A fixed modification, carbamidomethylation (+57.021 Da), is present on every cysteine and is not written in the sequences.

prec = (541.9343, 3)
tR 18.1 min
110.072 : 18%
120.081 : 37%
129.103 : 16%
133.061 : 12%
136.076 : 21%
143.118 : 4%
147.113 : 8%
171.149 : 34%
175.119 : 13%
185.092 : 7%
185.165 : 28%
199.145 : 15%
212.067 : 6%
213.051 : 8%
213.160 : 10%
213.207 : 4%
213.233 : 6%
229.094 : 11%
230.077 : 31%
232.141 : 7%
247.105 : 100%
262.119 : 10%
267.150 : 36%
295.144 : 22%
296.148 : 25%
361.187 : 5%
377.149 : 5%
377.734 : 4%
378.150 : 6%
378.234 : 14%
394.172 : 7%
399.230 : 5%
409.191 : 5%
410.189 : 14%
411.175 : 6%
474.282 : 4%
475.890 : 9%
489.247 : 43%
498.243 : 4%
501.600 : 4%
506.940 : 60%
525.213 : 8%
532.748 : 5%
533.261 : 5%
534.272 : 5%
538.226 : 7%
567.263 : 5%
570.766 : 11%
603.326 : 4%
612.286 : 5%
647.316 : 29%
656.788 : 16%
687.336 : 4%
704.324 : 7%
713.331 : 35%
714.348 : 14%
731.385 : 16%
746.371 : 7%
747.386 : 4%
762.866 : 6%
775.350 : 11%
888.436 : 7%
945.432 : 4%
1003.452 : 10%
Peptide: VVLGDHDIYNHEGR [99%]
Modified residues: none; Backbone bonds with an ion: 11 of 13; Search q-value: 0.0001; Protein match: pancreatic elastase (cela1.3, A0A8M9PRR3)
Peak assignments:
* 110.072 = imm H
* 136.076 = imm Y
* 171.149 = a2
* 175.119 = y1
* 199.145 = b2
* 232.141 = y2
* 361.187 = y3
* 475.890 = y12+++
* 498.243 = y4
* 570.766 = y9++
* 603.326 = b6-H2O
* 612.286 = y5
* 656.788 = y11++
* 704.324 = y12-H2O++
* 713.331 = y12++
* 762.866 = y13++
* 775.350 = y6
* 888.436 = y7

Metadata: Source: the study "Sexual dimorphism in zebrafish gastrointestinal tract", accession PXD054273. Origin (species): Danio rerio. The protease here was trypsin. MS/MS on Q Exactive HF, fragmentation by HCD.